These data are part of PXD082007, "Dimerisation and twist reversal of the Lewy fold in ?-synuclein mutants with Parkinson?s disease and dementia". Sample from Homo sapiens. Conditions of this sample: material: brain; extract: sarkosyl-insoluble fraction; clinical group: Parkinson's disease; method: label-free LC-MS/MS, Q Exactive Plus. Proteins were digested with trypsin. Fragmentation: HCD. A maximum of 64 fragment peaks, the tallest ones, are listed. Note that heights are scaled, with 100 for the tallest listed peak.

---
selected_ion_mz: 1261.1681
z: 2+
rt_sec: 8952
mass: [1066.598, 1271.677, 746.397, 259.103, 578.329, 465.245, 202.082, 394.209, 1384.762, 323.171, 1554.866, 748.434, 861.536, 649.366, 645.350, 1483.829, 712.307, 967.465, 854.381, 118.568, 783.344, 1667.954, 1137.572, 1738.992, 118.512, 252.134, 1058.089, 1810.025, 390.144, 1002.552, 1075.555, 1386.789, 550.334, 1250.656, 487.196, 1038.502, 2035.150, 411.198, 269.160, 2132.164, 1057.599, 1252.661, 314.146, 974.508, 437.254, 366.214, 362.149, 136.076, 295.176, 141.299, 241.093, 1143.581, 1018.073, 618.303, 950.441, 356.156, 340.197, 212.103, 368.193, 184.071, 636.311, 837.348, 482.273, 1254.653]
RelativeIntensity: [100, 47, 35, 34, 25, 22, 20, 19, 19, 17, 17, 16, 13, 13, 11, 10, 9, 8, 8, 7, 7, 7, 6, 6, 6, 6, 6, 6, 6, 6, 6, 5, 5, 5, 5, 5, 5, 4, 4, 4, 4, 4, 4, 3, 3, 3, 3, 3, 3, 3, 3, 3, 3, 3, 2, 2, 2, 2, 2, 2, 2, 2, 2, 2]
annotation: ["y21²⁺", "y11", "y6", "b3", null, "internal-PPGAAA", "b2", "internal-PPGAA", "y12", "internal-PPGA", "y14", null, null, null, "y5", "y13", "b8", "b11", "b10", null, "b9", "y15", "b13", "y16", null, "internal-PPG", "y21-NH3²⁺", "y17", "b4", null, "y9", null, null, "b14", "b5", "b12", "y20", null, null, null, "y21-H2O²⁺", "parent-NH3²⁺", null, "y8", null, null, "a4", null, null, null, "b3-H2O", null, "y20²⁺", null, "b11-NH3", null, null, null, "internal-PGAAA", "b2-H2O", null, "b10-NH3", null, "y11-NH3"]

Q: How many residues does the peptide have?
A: It contains 25 residues.

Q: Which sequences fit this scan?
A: NSGMPPGAAAIAVLPVTLDTPMNRK (almost certain)

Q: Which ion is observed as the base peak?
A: The signal at m/z 1066.598 is annotated y21²⁺: the last 21 residues (PPGAAAIAVLPVTLDTPMNRK), charge 2+.

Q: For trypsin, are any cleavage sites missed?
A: 1, on the C-terminal side of R24.